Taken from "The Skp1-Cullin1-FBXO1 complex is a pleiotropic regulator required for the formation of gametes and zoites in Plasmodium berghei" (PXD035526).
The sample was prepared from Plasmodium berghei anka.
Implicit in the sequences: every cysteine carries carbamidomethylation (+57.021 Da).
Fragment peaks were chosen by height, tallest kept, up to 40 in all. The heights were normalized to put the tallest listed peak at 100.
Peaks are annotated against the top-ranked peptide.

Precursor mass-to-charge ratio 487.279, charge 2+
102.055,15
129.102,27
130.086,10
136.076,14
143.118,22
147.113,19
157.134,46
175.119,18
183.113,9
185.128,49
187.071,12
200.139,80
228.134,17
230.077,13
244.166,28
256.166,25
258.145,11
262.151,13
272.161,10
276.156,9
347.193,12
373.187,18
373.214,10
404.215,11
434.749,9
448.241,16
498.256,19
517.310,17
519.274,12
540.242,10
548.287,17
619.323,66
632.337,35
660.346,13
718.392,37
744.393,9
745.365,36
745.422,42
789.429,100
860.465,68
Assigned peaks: y1-H2O = 129.102, y1-NH3 = 130.086, y1 = 147.113, a2 = 157.134, b2 = 185.128, b3 = 256.166, y4 = 548.287, y5 = 619.323, y6 = 718.392, y7 = 789.429, y8 = 860.465
Call: IAAVACQLK [0.99]
Modifications: only the fixed ones | Formula: C42H76N12O12S | Theoretical neutral mass: 972.5426 Da | Precursor neutral mass: 972.543 Da | Residues whose order the peaks leave open: C6-L8